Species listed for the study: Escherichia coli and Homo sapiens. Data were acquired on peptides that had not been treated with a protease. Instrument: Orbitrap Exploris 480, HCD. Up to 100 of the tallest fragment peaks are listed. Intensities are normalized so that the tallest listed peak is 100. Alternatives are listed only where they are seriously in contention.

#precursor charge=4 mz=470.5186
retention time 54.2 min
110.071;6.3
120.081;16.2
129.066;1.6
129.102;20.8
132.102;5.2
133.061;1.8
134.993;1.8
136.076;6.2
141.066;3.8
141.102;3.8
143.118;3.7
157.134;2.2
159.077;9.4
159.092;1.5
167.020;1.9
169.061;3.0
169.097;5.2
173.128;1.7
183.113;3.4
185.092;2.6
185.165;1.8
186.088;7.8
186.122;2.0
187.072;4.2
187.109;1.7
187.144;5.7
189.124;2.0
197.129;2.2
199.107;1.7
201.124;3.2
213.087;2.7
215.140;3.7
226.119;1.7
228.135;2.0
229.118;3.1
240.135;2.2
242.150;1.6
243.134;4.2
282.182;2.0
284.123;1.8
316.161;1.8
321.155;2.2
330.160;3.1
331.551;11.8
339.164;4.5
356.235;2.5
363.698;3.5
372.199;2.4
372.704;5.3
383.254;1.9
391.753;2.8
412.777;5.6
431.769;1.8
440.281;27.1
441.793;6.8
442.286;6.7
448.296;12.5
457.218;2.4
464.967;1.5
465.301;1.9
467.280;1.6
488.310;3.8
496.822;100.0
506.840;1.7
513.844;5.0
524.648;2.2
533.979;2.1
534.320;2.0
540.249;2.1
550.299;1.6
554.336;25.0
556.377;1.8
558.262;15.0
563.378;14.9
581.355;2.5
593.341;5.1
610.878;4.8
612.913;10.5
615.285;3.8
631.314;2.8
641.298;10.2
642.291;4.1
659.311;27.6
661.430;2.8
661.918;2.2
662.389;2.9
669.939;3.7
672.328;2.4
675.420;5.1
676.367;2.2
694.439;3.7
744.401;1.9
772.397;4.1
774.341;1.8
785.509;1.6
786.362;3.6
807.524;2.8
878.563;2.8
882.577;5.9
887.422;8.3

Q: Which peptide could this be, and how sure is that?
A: TNRADTLDPALLRPGRL (0.99)

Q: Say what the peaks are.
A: 132.102 y1, 356.235 y6++, 412.777 y7++, 448.296 y8++, 496.822 y9++, 331.551 y9+++, 554.336 y10++, 610.878 y11++, 593.341 y16+++, 372.199 b3, 558.262 b5, 659.311 b6, 330.160 b6++, 772.397 b7, 887.422 b8, 581.355 y5-NH3, 694.439 y6-NH3, 807.524 y7-NH3, 878.563 y8-NH3, 488.310 y9-NH3++, 540.249 b5-H2O, 641.298 b6-H2O, 642.291 b6-NH3, 321.155 b6-H2O++, 631.314 a6, 744.401 a7, 141.102 PA-CO internal, 159.077 AD-CO internal, 169.097 PA internal, 185.092 DP-CO internal, 187.072 AD internal, 187.144 TL-CO internal, 197.129 TL-H2O internal, 201.124 LD-CO internal, 213.087 DP internal, 215.140 TL internal, 229.118 LD internal, 282.182 PAL internal, 284.123 DPA internal, 457.218 NRAD internal